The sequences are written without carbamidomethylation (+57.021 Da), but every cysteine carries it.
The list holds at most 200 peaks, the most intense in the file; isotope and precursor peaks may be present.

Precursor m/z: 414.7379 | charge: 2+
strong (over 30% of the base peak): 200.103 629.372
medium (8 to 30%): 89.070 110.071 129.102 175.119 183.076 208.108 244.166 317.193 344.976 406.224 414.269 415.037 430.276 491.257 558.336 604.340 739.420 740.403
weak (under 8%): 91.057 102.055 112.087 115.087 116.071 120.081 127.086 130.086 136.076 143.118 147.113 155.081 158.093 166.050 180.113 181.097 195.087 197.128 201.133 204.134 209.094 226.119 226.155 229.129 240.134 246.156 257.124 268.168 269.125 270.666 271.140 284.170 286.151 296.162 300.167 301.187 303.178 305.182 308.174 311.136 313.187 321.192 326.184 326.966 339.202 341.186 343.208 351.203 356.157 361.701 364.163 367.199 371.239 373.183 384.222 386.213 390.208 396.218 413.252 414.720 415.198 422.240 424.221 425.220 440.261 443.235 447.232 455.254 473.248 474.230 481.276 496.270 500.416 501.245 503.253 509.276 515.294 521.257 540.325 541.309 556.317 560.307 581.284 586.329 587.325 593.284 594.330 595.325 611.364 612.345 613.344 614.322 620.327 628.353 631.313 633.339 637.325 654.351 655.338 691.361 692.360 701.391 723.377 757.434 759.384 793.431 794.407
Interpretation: AQAQIAAR, almost certain, 99%
PTMs: none | Chemical formula: C34H61N13O11 | Calculated monoisotopic mass: 827.4613 Da | Precursor error: -0.1 ppm | Explained intensity: 48% | Bonds covered: 7 of 7 | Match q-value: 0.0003 | Source protein: Malate dehydrogenase (g.25385, A0A1B6GDQ8) | Residues: 163-170 | Residues the ladder does not order: none
Fragment matches: 112.087 [Imm-R-NH3], 158.093 [y1-NH3], 175.119 [y1], 183.076 [b2-NH3], 200.103 [b2], 229.129 [y2-NH3], 246.156 [y2], 271.140 [b3], 300.167 [y3-NH3], 313.187 [internal-AQI], 317.193 [y3], 384.222 [internal-AQIA], 406.224 [p-NH3 2+], 430.276 [y4], 541.309 [y5-NH3], 558.336 [y5], 612.345 [y6-NH3], 613.344 [y6-NH3 iso1], 629.372 [y6], 637.325 [b7-NH3], 654.351 [b7], 740.403 [y7-NH3], 757.434 [y7]

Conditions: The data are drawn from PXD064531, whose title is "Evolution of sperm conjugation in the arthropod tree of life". The enzyme used for digestion was trypsin. MS/MS acquired on Orbitrap Fusion Lumos.